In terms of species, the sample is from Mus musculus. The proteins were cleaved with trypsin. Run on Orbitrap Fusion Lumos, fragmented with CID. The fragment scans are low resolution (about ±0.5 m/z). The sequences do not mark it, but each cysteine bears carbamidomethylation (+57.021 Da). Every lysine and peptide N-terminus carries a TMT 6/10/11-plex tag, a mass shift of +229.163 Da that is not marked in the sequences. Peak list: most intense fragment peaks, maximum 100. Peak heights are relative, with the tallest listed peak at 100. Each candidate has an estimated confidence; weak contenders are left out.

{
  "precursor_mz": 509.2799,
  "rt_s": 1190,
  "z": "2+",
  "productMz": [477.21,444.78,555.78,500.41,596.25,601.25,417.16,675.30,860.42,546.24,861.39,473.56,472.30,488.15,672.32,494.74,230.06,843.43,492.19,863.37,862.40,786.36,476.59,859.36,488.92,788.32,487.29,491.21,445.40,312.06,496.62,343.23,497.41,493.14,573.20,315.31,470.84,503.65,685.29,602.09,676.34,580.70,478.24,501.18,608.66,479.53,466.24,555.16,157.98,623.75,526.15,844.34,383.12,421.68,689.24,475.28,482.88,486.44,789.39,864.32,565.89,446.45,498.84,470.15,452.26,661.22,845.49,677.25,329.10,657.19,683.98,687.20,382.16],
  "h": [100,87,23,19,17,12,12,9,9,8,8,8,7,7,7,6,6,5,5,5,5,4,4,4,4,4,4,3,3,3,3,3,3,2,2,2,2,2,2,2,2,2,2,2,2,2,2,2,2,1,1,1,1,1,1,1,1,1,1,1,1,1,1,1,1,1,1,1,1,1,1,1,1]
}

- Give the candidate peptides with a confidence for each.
  IEEANGR (prob. 0.99)

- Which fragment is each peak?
  500.41 precursor-H2O^2
601.25 b3
417.16 y4
675.30 y6
546.24 y5
472.30 b2
672.32 b4
843.43 b6
786.36 b5
343.23 b1
315.31 a1
602.09 b3 isotope
676.34 y6 isotope
844.34 b6 isotope